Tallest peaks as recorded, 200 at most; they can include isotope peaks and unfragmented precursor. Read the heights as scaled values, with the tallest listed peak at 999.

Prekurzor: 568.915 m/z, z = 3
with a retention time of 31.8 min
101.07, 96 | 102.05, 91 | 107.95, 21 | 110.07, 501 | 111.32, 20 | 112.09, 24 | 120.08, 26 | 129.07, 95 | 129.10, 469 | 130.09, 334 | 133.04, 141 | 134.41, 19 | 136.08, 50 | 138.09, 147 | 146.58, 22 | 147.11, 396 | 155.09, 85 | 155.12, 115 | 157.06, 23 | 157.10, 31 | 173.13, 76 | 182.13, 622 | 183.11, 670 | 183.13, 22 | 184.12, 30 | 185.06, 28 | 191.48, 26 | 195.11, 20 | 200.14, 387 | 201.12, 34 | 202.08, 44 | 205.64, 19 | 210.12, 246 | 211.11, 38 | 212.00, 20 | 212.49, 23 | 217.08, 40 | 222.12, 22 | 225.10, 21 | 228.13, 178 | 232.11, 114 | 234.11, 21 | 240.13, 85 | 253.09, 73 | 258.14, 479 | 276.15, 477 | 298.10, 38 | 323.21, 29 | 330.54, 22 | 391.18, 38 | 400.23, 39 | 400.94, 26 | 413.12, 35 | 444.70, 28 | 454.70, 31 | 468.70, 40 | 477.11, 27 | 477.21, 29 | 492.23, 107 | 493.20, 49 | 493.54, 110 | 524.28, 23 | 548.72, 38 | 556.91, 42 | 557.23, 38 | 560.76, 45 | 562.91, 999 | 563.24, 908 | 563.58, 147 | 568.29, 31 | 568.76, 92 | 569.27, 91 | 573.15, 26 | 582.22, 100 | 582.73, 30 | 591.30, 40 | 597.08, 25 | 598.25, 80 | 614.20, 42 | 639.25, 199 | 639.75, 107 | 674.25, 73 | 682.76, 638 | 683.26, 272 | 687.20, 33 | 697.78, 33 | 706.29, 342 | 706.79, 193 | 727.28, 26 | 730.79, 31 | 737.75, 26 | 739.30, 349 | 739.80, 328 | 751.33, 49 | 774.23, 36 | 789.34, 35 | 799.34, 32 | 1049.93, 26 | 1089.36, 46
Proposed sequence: QVLSNC[+57.0215]DHC[+57.0215]VTDEK - 0.99
Modifications: carbamidomethylation on C6 and carbamidomethylation on C9; Matched intensity: 79%; Bond coverage: 11 of 13; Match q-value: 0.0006; Protein match: Bm5053 (Bm5053, A0A0H5SEQ6); Measured neutral mass: 1703.723 Da; Cleavage: one end was not made by the enzyme; Order taken from the database: Q1-V2, C6-D7
Fragment ions: [(147.11, "y1"), (276.15, "y2"), (391.18, "y3"), (492.23, "y4"), (591.30, "y5"), (751.33, "y6"), (444.70, "y7++"), (582.22, "y9++"), (639.25, "y10++"), (682.76, "y11++"), (739.30, "y12++"), (228.13, "b2"), (129.10, "y1-H2O"), (130.09, "y1-NH3"), (258.14, "y2-H2O"), (493.20, "y8-H2O++"), (674.25, "y11-NH3++"), (730.79, "y12-NH3++"), (210.12, "b2-H2O"), (211.11, "b2-NH3"), (323.21, "b3-H2O"), (524.28, "b5-H2O"), (799.34, "b7-H2O"), (468.70, "b8-H2O++"), (548.72, "b9-H2O++"), (598.25, "b10-H2O++"), (706.29, "b12-H2O++"), (101.07, "a1"), (200.14, "a2"), (562.91, "prec-H2O+++"), (173.13, "int(LS-CO)"), (183.11, "int(LS-H2O)"), (201.12, "int(LS)"), (202.08, "int(SN)"), (217.08, "int(TD)"), (225.10, "int(DH-CO)"), (253.09, "int(DH)"), (298.10, "int(HC[+57.0215])"), (413.12, "int(C[+57.0215]DH)"), (573.15, "int(C[+57.0215]DHC[+57.0215])"), (102.05, "imm E"), (110.07, "imm H"), (133.04, "imm C(cam)"), (184.12, "int(LS-H2O) iso1"), (563.24, "prec-H2O+++ iso1"), (563.58, "prec-H2O+++ iso2"), (582.73, "y9++ iso1"), (639.75, "y10++ iso1"), (683.26, "y11++ iso1"), (706.79, "b12-H2O++ iso1"), (739.80, "y12++ iso1")]

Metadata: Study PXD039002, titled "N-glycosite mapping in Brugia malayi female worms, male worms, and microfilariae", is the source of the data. The biological source of the sample is Brugia malayi. Digested with trypsin. Data were collected with HCD fragmentation on Q Exactive.